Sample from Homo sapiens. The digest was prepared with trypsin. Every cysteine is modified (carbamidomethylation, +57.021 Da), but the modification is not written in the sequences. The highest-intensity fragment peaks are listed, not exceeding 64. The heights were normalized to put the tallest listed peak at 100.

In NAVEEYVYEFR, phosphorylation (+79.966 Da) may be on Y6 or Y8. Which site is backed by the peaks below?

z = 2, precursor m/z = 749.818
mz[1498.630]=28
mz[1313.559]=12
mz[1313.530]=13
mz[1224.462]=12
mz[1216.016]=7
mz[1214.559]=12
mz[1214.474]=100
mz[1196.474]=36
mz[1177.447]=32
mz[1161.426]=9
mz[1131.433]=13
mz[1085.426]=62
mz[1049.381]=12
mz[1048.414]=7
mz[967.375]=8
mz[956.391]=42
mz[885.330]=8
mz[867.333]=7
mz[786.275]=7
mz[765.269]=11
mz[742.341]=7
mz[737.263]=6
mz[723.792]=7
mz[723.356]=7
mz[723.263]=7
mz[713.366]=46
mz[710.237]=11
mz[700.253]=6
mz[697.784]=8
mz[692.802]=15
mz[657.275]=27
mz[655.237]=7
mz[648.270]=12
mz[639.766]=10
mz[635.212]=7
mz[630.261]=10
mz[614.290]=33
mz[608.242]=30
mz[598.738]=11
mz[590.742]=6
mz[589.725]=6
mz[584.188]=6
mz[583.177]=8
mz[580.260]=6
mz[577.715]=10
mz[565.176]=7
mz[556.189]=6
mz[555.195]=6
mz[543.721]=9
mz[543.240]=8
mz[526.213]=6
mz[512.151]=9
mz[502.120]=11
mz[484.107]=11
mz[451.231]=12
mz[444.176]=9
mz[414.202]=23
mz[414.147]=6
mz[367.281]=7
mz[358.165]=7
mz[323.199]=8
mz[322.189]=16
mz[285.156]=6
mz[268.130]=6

y4 at 614.290, y5 at 713.366 and b7 at 885.330: consistent with Y6, not with Y8. The modification sits at Y6, so the peptide is NAVEEY[+79.9663]VYEFR.

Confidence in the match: very high, 99%
Peak assignments:
b3-NH3 268.130
b3 285.156
y2 322.189
b4 414.202
y3 451.231
int. EEY[+79.9663] 502.120
b5-NH3 526.213
b5 543.240
y8-H2O^2 598.738
y4 614.290
int. EY[+79.9663]VY 635.212
y9-H2O^2 648.270
y9^2 657.275
y10^2 692.802
y5 713.366
b6 786.275
b7-H2O 867.333
b7 885.330
y6 956.391
b8 1048.414
y7 1085.426
b9 1177.447
y8-H2O 1196.474
y8 1214.474
y9 1313.559
p 1498.630